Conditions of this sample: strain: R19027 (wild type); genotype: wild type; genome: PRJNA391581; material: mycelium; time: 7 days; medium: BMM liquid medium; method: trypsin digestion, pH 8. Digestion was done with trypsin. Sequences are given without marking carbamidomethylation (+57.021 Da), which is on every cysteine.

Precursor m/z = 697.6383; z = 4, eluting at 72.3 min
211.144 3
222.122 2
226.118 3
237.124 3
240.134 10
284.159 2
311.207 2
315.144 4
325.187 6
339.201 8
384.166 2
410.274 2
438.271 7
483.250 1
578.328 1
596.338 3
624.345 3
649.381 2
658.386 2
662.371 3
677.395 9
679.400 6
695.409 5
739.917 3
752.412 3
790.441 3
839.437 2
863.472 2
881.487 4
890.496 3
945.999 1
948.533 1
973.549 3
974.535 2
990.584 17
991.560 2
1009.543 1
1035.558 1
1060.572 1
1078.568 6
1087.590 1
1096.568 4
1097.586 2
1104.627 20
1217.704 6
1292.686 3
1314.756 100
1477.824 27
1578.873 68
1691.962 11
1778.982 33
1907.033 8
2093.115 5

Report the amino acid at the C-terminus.
That is arginine (R).

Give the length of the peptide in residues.
25 residues.

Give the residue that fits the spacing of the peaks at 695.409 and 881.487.
The peaks are 186.078 apart, matching tryptophan (W) with residue mass 186.079.

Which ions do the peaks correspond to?
y6: 679.400
y9 +PLT: 990.584
y10 +N: 1104.627
y11 +I: 1217.704
y12 +P: 1314.756
y13 +Y: 1477.824
y14 +T: 1578.873
y15 +I: 1691.962
y16 +S: 1778.982
y17 +Q: 1907.033
y18 +W: 2093.115
b5: 483.250
b6 +L: 596.338
b7 +V: 695.409
b8 +W: 881.487
b9 +Q: 1009.543
b10 +S: 1096.568
y6-NH3: 662.371
y8-H2O 2+: 438.271
y9-NH3: 973.549
y10-NH3: 1087.590
y12-NH3 2+: 649.381
b2-H2O: 240.134
b6-H2O: 578.328
b7-H2O: 677.395
b7-H2O 2+: 339.201
b8-H2O: 863.472
b10-H2O: 1078.568
b12-H2O: 1292.686
int PI: 211.144
int PGA: 226.118
int WQ: 315.144
int PIN: 325.187
int PGALVW: 624.345

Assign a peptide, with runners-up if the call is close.
EKPGALVWQSITYPINPLTPGPRPR
How sure: high

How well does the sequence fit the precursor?
The calculated m/z is 697.6381, so the error is +0.3 ppm.

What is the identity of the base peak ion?
m/z 1314.756 corresponds to y12, i.e. the last 12 residues (PINPLTPGPRPR), charge 1+.

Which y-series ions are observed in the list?
y6, y9, y10, y11, y12, y13, y14, y15, y16, y17 and y18.

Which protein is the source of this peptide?
Uncharacterized protein (SMACR_06385, A0A8S8ZIQ0), residues 272 to 296.